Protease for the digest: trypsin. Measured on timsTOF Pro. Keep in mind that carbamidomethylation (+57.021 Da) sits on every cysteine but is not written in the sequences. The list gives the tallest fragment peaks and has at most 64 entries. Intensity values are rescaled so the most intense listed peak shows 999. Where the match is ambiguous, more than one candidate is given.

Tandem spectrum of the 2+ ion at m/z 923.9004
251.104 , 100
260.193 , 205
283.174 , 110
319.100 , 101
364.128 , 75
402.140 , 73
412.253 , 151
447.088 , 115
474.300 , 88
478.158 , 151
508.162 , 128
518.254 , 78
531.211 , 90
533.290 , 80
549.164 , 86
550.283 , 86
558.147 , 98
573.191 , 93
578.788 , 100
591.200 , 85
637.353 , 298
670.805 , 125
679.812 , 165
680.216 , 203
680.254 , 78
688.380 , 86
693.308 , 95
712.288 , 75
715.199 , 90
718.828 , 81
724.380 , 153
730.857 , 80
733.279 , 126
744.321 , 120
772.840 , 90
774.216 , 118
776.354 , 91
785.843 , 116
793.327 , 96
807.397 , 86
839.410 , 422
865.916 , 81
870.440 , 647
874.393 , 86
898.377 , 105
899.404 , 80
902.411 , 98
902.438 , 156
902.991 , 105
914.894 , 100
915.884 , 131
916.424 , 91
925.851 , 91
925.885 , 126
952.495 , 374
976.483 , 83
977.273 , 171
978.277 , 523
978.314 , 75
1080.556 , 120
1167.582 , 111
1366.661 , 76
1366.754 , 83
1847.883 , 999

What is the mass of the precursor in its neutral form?
The expression (m/z − 1.00728) × 2 evaluates to 1845.786 Da.

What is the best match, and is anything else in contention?
DYDNGDSQLDSTEFLK
Conf.: 99%

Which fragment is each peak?
260.193 y2 +LK; 637.353 y5 +TEF; 724.380 y6 +S; 839.410 y7 +D; 952.495 y8 +L; 1080.556 y9 +Q; 1167.582 y10 +S; 508.162 b4; 680.216 b6 +GD; 718.828 y13-NH3 2+; 776.354 y14-NH3 2+; 251.104 a2; 914.894 parent-H2O 2+

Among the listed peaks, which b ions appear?
b4 and b6.